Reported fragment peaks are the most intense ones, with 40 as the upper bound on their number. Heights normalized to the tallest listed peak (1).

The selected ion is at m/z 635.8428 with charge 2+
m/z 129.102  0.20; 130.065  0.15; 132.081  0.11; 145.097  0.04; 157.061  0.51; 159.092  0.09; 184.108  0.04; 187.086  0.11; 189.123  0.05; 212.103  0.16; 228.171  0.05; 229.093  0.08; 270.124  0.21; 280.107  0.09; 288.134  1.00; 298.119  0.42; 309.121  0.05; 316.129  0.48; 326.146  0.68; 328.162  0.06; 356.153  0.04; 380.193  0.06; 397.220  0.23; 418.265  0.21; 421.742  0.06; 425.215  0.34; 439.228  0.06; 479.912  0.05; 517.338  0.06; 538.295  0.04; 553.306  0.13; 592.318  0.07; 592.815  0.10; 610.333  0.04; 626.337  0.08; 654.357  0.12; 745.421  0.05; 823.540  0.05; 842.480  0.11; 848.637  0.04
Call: EWIPNNVKTAV
Estimated confidence: near certain
Mods: none; Calculated monoisotopic mass: 1269.6717 Da; Precursor mass error: -0.5 ppm; Share of listed intensity explained: 60%; Bond coverage: 6 of 10; Residues the ladder does not order: E1-W2, K8-T9, A10-V11
Matched peaks:
| m/z | ion |
|---|---|
| 189.123 | y(2) |
| 418.265 | y(4) |
| 517.338 | y(5) |
| 745.421 | y(7) |
| 842.480 | y(8) |
| 421.742 | y(8)++ |
| 316.129 | b(2) |
| 298.119 | b(2)-H2O |
| 288.134 | a(2) |
| 326.146 | PNN internal |
| 328.162 | NNV internal |
| 425.215 | PNNV internal |
| 439.228 | IPNN internal |
| 553.306 | PNNVK internal |
| 654.357 | PNNVKT internal |
| 159.092 | immonium W |

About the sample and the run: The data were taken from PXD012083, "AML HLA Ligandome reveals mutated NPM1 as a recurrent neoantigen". Species sampled: Homo sapiens. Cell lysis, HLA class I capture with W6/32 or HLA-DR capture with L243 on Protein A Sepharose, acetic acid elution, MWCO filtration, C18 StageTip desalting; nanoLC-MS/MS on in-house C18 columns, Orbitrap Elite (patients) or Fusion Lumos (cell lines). The experiment did not involve protease digestion of the sample. Fragmentation method: HCD.